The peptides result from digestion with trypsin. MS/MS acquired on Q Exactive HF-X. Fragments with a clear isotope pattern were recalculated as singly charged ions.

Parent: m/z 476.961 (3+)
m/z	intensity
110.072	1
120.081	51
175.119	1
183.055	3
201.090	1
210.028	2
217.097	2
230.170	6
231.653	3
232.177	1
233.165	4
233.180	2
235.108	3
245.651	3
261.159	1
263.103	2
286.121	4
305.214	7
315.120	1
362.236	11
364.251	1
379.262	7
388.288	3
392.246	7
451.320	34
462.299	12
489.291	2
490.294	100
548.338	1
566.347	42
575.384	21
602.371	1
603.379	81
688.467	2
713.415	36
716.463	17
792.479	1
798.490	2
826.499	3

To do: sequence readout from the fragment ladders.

In neutral form, the 3+ precursor at m/z 476.961 has a mass of 1427.861 Da.

y ions read from the C-terminal end; the starting point is water plus a proton (19.018):
y1 451.320: +432.302 = K(+304.21)
y2 566.347: +115.027 = D
y3 713.415: +147.068 = F
y4 826.499: +113.084 = L/I
Final y -> MH+: 602.37 = a stretch that the mass alone does not identify

b ladder, read from the N-terminal end, beginning with a proton (1.007):
b1 362.236: +361.229 = G with the terminal +304.21
b2 490.294: +128.058 = Q
b3 603.379: +113.085 = L/I
b4 716.463: +113.084 = L/I
The gap from the last b ion to the whole peptide (MH+, less water) is 694.39, which corresponds to a stretch that the mass alone does not identify

Peptide match [TMTpro]-GQILFDK[TMTpro]; calc. mass 1427.863 Da. These steps cannot tell L from I.

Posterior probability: 0.99
Fragment assignments: 120.081 Imm-F | 233.165 LF-28 internal | 235.108 FD-28 internal | 261.159 LF internal | 263.103 FD internal | 305.214 intact tag | 362.236 b1 | 451.320 y1 | 462.299 a2 | 490.294 b2 | 548.338 y2-18 | 566.347 y2 | 575.384 a3 | 603.379 b3 | 688.467 a4 | 713.415 y3 | 716.463 b4 | 826.499 y4